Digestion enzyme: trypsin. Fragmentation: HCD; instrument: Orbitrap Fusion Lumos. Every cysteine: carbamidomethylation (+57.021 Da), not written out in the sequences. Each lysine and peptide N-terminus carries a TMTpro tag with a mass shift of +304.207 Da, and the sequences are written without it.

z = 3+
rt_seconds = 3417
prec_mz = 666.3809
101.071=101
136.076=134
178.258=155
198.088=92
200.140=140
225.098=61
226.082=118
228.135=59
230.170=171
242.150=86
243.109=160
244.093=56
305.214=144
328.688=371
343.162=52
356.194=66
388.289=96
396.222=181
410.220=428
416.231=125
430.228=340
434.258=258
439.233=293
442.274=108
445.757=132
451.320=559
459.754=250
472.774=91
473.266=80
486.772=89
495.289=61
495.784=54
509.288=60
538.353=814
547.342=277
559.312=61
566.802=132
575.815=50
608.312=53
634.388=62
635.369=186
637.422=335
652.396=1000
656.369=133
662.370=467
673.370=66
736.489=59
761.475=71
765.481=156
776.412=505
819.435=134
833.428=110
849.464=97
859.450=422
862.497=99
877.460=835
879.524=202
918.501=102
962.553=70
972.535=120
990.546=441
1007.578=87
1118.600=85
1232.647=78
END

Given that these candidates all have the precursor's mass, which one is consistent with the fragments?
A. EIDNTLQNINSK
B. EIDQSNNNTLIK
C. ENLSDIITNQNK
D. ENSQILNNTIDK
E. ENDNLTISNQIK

Candidate A.

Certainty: 0.99
Peak assignments:
* 101.071 = imm(Q)
* 200.140 = int NI-CO
* 228.135 = int NI
* 242.150 = int LQ
* 243.109 = int QN
* 305.214 = tag ion
* 343.162 = int IDN
* 356.194 = int LQN
* 434.258 = b1
* 451.320 = y1
* 495.289 = y6-H2O++
* 495.784 = y6-NH3++
* 538.353 = y2
* 547.342 = b2
* 634.388 = y3-H2O
* 635.369 = y3-NH3
* 652.396 = y3
* 662.370 = b3
* 765.481 = y4
* 776.412 = b4
* 849.464 = a5
* 859.450 = b5-H2O
* 862.497 = y5-NH3
* 877.460 = b5
* 879.524 = y5
* 962.553 = a6
* 972.535 = b6-H2O
* 990.546 = b6
* 1007.578 = y6
* 1118.600 = b7
* 1232.647 = b8